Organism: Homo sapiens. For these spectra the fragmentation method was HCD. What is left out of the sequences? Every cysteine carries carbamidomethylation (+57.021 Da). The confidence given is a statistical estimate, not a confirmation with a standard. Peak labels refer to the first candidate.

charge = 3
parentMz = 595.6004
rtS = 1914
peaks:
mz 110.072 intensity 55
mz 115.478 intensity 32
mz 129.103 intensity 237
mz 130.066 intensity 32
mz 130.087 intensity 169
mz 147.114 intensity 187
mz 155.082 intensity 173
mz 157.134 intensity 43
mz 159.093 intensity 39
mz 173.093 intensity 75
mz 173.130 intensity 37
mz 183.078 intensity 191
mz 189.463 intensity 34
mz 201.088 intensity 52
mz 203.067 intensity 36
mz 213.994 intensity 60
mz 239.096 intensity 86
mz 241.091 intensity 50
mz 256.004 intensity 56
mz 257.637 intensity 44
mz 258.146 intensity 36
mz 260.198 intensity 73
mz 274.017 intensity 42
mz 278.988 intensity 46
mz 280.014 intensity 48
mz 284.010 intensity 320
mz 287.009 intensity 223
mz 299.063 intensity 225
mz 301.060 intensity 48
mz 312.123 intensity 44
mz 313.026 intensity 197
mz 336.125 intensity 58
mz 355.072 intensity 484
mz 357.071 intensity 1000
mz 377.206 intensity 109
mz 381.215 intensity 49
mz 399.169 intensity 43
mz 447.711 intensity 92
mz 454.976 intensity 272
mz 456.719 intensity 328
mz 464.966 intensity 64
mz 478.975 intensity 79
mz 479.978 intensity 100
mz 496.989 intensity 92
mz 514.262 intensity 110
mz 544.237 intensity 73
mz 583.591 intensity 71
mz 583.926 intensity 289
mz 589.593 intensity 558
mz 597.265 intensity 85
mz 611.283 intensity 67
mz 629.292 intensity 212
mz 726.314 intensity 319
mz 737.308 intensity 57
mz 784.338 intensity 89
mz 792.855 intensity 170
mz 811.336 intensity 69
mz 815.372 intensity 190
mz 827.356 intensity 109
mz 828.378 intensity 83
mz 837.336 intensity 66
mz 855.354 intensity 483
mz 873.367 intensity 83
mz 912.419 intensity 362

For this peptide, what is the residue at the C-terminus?
Lysine, K.

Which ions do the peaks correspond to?
147.11 y1 +K, 377.21 y3 +TE, 514.26 y4 +H, 257.64 y4++, 629.29 y5 +D, 815.37 y6 +W, 912.42 y7 +P, 456.72 y7++, 792.86 y12++, 828.38 y13++ +A, 201.09 b2 +EA, 873.37 b7, 129.10 y1-H2O, 130.09 y1-NH3, 258.15 y2-H2O, 130.07 y2-NH3++, 611.28 y5-H2O, 447.71 y7-H2O++, 784.34 y12-NH3++, 183.08 b2-H2O, 312.12 b3-H2O, 597.27 b5-H2O, 726.31 b6-H2O, 855.35 b7-H2O, 811.34 b13-NH3++, 173.09 a2, 589.59 precursor-H2O+++, 399.17 internal PWD, 544.24 internal EERE, 110.07 immonium H, 159.09 immonium W

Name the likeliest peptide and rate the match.
- EAEEREEPWDHTEK | very strong

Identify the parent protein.
BRCA1-A complex subunit RAP80 (UIMC1, Q96RL1), residues 175 to 188.

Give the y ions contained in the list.
y1, y3, y4, y5, y6, y7, y12 and y13.

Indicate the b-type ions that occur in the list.
b2 and b7.

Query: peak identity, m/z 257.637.
The ion at m/z 257.637 is y4++, corresponding to the last 4 residues (HTEK), charge 2+.